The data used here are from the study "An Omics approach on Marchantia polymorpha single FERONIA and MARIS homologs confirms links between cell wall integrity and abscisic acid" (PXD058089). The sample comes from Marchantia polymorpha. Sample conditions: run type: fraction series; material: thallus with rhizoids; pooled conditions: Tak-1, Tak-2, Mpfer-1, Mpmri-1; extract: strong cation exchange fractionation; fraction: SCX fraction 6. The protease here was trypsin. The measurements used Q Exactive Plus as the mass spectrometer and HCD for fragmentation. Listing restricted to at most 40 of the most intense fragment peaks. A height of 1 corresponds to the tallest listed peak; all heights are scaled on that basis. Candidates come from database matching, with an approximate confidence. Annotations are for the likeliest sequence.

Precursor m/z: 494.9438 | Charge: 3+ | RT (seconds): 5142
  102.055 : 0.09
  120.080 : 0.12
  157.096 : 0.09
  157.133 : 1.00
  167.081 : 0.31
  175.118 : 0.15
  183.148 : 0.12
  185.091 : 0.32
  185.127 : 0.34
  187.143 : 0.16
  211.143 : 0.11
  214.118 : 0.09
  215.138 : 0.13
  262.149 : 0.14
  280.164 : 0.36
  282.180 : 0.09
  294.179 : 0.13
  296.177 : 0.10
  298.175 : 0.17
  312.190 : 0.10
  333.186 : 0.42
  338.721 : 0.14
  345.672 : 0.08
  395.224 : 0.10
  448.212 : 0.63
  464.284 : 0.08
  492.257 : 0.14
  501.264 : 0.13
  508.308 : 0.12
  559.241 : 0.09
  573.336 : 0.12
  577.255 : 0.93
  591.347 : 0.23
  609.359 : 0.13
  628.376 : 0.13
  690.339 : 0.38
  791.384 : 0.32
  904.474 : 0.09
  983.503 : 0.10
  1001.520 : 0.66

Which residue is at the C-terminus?
R (arginine).

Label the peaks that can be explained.
y1+ +R (175.118) | y2+ +S (262.149) | y3+ +A (333.186) | y4+ +D (448.212) | y5+ +E (577.255) | y6+ +L (690.339) | y6++ (345.672) | y7+ +T (791.384) | y8+ +L (904.474) | y9+ +P (1001.520) | y9++ (501.264) | b2+ +AL (185.127) | b3+ +P (282.180) | y5-H2O+ (559.241) | y9-H2O+ (983.503) | y9-H2O++ (492.257) | b5-H2O+ (464.284) | a2+ (157.133) | internal-PS-CO (157.096) | internal-PS-H2O (167.081) | internal-LP-CO (183.148) | internal-PS (185.091) | internal-LT-CO (187.143) | internal-LP (211.143) | internal-LT (215.138) | internal-LPS-H2O (280.164) | internal-PLT-H2O (294.179) | internal-LPS (298.175) | internal-PLT (312.190) | internal-PSLP (395.224) | internal-PSLPL (508.308) | internal-PSLPLT (609.359) | immonium E (102.055)

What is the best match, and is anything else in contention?
ALPSLPLTLEDASR, probability 99%

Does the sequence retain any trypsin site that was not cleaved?
None.

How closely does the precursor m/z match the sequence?
Computed m/z 494.9436, giving +0.4 ppm error.